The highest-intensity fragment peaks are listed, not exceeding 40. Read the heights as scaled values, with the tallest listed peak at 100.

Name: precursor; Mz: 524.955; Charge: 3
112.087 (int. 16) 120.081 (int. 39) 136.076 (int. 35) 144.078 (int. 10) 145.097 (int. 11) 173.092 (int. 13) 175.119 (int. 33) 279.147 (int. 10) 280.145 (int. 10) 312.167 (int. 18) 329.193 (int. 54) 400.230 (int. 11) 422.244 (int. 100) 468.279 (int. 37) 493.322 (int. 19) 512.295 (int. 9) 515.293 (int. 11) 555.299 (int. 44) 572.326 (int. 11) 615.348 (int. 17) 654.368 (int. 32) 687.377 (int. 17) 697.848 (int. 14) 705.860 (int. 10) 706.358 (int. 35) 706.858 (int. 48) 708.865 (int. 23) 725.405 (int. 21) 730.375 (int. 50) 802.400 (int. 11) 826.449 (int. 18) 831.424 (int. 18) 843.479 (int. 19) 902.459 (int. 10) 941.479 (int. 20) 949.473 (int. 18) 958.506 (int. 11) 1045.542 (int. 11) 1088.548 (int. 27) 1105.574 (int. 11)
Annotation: [(175.119, "y1+ +R"), (329.193, "y3+ +PG"), (572.326, "y5+ +SR"), (843.479, "y8+ +TAV"), (422.244, "y8++"), (958.506, "y9+ +D"), (1105.574, "y10+ +F"), (468.279, "b1+ +[TMTpro]-Y"), (615.348, "b2+ +F"), (730.375, "b3+ +D"), (831.424, "b4+ +T"), (902.459, "b5+ +A"), (312.167, "y3-NH3+"), (555.299, "y5-NH3+"), (654.368, "y6-NH3+"), (725.405, "y7-NH3+"), (826.449, "y8-NH3+"), (941.479, "y9-NH3+"), (145.097, "int. TA-CO"), (173.092, "int. TA"), (112.087, "imm. R-NH3"), (120.081, "imm. F"), (136.076, "imm. Y")]
Ranked matches: {"[TMTpro]-YFDTAVSRPGR": "near certain, 99%"}
Chemical formula: C64[13C]7H110N18[15N]2O20
Theoretical neutral mass: 1571.8381 Da
Matched intensity: 68%
Measured neutral mass: 1571.843 Da
Order not fixed by the main ion series: S7-R8, P9-G10

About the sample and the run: In terms of species, the sample is from Homo sapiens. Sample conditions: material: cells. The enzyme used for digestion was trypsin. Fragmentation was carried out by HCD.